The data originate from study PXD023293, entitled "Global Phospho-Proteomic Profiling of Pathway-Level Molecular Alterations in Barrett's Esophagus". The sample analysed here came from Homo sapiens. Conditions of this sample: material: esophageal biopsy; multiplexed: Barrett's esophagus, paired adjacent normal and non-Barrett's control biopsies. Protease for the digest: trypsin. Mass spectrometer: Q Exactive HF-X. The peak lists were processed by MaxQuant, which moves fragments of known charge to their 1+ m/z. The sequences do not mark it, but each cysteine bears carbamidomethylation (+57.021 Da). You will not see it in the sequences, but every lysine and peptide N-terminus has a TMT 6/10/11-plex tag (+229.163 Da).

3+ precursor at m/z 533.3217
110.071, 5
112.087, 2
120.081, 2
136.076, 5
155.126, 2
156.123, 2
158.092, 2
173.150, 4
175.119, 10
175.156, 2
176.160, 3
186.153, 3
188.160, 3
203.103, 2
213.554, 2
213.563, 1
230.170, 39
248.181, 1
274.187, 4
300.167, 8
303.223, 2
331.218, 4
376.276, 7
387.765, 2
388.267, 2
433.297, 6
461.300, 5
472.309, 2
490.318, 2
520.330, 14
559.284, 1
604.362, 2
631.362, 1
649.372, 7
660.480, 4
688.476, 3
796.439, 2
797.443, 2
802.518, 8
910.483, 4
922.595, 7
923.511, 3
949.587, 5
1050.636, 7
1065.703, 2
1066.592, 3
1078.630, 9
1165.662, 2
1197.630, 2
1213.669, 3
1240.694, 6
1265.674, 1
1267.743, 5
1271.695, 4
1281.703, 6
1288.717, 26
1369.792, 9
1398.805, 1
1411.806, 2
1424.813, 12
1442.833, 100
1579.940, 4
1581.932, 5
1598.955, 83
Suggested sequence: TKNFESGK
Match probability: 99%
Modified residues: only the fixed ones; Theoretical neutral mass: 1596.9444 Da; Source protein: Synaptosomal-associated protein 23 (SNAP23, O00161); Protein positions: 90-97; Protein's organism: Homo sapiens; Neutral mass: 1596.943 Da
Explained peaks:
376.276	y1+ +K
433.297	y2+ +G
520.330	y3+ +S
649.372	y4+ +E
796.439	y5+ +F
910.483	y6+ +N
1267.743	y7+ +K
331.218	b1+ +T
688.476	b2+ +K
802.518	b3+ +N
949.587	b4+ +F
1078.630	b5+ +E
1165.662	b6+ +S
631.362	y4-H2O+
303.223	a1+
660.480	a2+
1050.636	a5+
120.081	imm. F
230.170	tag ion